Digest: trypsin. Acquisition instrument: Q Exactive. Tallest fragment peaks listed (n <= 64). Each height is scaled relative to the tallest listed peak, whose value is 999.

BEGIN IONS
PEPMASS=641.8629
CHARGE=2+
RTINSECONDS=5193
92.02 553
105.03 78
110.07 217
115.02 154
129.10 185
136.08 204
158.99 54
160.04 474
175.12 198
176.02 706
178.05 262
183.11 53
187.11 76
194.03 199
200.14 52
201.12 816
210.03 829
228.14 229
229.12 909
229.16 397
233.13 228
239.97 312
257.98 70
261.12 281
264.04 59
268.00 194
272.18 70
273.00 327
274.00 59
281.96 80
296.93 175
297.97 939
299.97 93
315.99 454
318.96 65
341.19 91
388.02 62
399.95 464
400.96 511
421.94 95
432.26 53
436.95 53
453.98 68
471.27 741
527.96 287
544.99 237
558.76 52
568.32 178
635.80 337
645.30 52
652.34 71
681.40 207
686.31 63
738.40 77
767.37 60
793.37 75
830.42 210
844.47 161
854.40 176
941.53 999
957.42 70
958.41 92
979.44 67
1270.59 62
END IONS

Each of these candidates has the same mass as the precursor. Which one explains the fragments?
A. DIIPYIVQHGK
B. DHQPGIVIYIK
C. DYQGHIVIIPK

It's A: DIIPYIVQHGK. How many b and y ions match? 7 for A, 0 for B and 0 for C.

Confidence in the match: 99%
Ion assignments:
* 341.19 = y(3)
* 568.32 = y(5)
* 681.40 = y(6)
* 844.47 = y(7)
* 941.53 = y(8)
* 471.27 = y(8)²⁺
* 229.12 = b(2)
* 129.10 = y(1)-H2O
* 187.11 = y(2)-NH3
* 201.12 = a(2)
* 738.40 = int. PYIVQH
* 110.07 = immonium H
* 136.08 = immonium Y